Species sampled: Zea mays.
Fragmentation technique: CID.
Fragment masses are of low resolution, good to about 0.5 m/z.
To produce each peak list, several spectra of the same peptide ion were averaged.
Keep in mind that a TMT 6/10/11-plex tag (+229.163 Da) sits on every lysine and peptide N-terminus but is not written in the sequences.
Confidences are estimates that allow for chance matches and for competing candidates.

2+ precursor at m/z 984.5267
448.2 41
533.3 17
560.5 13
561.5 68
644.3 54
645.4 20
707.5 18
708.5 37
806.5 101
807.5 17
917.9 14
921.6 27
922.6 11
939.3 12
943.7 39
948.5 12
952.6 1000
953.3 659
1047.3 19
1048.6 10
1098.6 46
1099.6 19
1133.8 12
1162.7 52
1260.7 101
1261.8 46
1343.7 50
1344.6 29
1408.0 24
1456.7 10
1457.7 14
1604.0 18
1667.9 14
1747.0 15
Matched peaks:
806.5: y7
1260.7: y11
561.5: b3
1162.7: b8
1261.8: b9
448.2: b2
708.5: b4
921.6: y8
707.5: y6
807.5: y7 13C
560.5: y5
922.6: y8 13C
Best hit: AFLM(ox)PIEDVFSIQGR - near certain, 99%
Formula: C87[13C]4H143N20[15N]O25S
Calculated mass: 1967.0389 Da
Order not shown by the fragments: A1-F2, P5-E7, S11-R15